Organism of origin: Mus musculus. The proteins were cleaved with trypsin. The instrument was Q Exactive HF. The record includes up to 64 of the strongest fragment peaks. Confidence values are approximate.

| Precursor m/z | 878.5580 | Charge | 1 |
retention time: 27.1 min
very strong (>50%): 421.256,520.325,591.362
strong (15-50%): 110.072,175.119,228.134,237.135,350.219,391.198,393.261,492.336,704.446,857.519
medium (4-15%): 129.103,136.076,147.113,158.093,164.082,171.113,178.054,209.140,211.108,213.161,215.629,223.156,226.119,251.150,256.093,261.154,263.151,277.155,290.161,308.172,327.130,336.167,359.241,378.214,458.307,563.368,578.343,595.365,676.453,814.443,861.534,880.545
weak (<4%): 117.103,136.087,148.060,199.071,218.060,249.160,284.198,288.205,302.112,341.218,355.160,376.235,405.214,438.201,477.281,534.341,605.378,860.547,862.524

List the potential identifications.
AVLHVALR
Match probability: 99%
Other candidates: none

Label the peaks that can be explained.
110.072 imm. H | 171.113 b2 | 175.119 y1 | 209.140 int. HV-CO | 213.161 int. VL | 223.156 int. LH-CO | 237.135 int. HV | 251.150 int. LH | 284.198 b3 | 288.205 y2 | 308.172 int. HVA | 350.219 int. VLH | 359.241 y3 | 393.261 a4 | 421.256 b4 | 458.307 y4 | 520.325 b5 | 563.368 a6 | 578.343 y5-NH3 | 591.362 b6 | 595.365 y5 | 676.453 a7 | 704.446 b7 | 860.547 precursor-H2O | 861.534 precursor-NH3